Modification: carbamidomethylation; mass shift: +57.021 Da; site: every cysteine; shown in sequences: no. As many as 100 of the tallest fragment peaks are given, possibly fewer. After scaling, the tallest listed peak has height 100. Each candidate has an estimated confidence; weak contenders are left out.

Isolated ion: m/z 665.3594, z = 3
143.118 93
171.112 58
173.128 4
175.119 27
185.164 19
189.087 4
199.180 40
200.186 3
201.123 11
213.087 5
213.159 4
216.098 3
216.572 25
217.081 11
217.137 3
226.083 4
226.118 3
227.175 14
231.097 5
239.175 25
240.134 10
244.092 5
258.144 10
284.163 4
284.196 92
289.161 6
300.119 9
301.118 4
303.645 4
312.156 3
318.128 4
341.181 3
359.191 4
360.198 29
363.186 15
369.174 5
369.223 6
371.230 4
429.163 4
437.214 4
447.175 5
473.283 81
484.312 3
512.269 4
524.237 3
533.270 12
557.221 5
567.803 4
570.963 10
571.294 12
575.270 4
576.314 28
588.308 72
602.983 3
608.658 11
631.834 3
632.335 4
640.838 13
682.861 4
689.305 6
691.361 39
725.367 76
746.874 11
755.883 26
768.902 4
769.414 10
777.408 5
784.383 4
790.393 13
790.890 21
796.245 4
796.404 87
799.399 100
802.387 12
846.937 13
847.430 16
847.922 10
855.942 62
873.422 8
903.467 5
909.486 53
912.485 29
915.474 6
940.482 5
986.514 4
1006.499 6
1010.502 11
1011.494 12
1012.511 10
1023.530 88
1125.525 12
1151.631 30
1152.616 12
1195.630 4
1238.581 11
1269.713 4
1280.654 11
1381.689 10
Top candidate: GIILSETEKNLAHDIANR (almost certain, 99%)
Theoretical neutral mass: 1993.0593 Da; Error: -1.4 ppm; Intensity explained: 80%; From protein: Ribonuclease Y (rny, Q8DVK7); Species: Streptococcus mutans; Neutral mass: 1993.056 Da
Fragment annotation:
| m/z | ion |
|---|---|
| 143.118 | a2 |
| 171.112 | b2 |
| 173.128 | internal-LS-CO |
| 175.119 | y1 |
| 189.087 | internal-SE-CO |
| 199.180 | internal-II-CO |
| 200.186 | internal-II-CO isotope |
| 201.123 | internal-LS |
| 213.087 | internal-ET-H2O |
| 217.081 | internal-SE |
| 227.175 | internal-II |
| 231.097 | internal-ET |
| 240.134 | internal-EK-H2O |
| 258.144 | internal-EK |
| 284.196 | b3 |
| 289.161 | y2 |
| 300.119 | internal-SET-H2O |
| 318.128 | internal-SET |
| 341.181 | internal-TEK-H2O |
| 359.191 | internal-TEK |
| 360.198 | y3 |
| 363.186 | y6++ |
| 437.214 | internal-LAHD |
| 473.283 | y4 |
| 484.312 | b5 |
| 512.269 | y9++ |
| 567.803 | y10-NH3++ |
| 570.963 | y15+++ |
| 571.294 | y15+++ isotope |
| 576.314 | y10++ |
| 588.308 | y5 |
| 608.658 | y16+++ |
| 631.834 | y11-H2O++ |
| 632.335 | y11-H2O++ isotope |
| 640.838 | y11++ |
| 691.361 | y12++ |
| 725.367 | y6 |
| 746.874 | y13-H2O++ |
| 755.883 | y13++ |
| 790.393 | y14-H2O++ |
| 790.890 | y14-NH3++ |
| 796.404 | y7 |
| 799.399 | y14++ |
| 846.937 | y15-H2O++ |
| 847.430 | y15-NH3++ |
| 855.942 | y15++ |
| 909.486 | y8 |
| 912.485 | y16++ |
| 1006.499 | y9-NH3 |
| 1023.530 | y9 |
| 1151.631 | y10 |
| 1269.713 | b12 |

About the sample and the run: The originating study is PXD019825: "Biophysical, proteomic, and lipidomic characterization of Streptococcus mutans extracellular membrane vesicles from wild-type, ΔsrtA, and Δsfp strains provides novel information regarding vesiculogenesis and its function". The sample was sourced from Streptococcus mutans serotype C. Conditions of this sample: material: cytoplasmic membrane; medium: Terleckyj defined medium; genotype: srtA deletion. Proteolytic enzyme: trypsin. Spectrometer: Q Exactive HF.